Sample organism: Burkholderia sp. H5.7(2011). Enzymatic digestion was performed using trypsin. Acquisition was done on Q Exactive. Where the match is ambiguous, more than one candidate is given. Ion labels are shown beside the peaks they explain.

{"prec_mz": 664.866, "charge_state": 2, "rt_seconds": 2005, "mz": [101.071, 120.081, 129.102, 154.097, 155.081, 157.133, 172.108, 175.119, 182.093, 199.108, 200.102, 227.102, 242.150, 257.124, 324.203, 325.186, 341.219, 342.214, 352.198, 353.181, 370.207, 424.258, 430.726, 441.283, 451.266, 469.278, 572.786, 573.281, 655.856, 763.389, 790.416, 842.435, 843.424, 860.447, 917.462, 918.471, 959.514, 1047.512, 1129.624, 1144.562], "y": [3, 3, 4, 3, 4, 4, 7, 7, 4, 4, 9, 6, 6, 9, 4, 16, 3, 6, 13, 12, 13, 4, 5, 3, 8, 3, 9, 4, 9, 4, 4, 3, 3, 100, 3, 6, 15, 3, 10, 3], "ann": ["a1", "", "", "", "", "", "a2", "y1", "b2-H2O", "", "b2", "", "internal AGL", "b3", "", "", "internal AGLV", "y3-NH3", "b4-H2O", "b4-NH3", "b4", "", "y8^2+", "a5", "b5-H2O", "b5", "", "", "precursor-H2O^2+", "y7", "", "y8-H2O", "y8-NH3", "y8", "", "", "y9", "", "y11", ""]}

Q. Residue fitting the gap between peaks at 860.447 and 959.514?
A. The spacing of 99.067 matches valine (V), whose residue mass is 99.068.

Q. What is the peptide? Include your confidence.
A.
1. QAGLVPSTSEALR 99%

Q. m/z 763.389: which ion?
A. m/z 763.389 represents y7, namely the last 7 residues (STSEALR), charge 1+.

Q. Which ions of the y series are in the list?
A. y1, y7, y8, y9 and y11.